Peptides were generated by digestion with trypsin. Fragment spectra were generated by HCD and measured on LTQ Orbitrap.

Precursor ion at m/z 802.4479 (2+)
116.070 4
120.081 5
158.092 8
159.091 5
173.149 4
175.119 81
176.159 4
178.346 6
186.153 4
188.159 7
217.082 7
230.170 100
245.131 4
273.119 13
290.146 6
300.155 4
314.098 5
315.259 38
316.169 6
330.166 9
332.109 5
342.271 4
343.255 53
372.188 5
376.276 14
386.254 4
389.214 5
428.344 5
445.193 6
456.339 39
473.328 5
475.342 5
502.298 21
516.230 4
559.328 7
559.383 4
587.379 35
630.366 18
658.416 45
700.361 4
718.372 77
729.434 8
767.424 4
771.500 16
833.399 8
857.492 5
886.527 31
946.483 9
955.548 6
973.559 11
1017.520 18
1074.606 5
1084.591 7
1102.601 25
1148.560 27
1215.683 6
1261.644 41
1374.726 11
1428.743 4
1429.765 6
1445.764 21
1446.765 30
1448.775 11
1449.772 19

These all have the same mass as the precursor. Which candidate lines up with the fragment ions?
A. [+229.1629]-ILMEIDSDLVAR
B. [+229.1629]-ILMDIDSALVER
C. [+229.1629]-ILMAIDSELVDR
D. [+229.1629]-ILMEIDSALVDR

The answer is [+229.1629]-ILMAIDSELVDR, option C. The number of matched b and y ions is 8 for A, 8 for B, 19 for C and 13 for D.

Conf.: 0.99
Marked peaks:
m/z 230.17: whole tag
m/z 175.12: y1
m/z 718.37: y6
m/z 343.26: b1
m/z 658.42: b4
m/z 1261.64: y11
m/z 456.34: b2
m/z 315.26: a1
m/z 587.38: b3
m/z 886.53: b6
m/z 1148.56: y10
m/z 1102.60: b8
m/z 502.30: y4
m/z 1017.52: y9
m/z 771.50: b5
m/z 273.12: y2-17
m/z 973.56: b7
m/z 946.48: y8
m/z 330.17: int. SEL
m/z 833.40: y7
m/z 158.09: y1-17
m/z 1084.59: b8-18
m/z 217.08: int. SE
m/z 445.19: int. IDSE
m/z 316.17: int. LMA
m/z 955.55: b7-18
m/z 1215.68: b9
m/z 290.15: y2
m/z 372.19: y3-17
m/z 389.21: y3
m/z 1074.61: a8
m/z 314.10: int. DSE-18
m/z 428.34: a2
m/z 332.11: int. DSE
m/z 245.13: int. LM
m/z 700.36: y6-18
m/z 300.16: int. AID
m/z 559.38: a3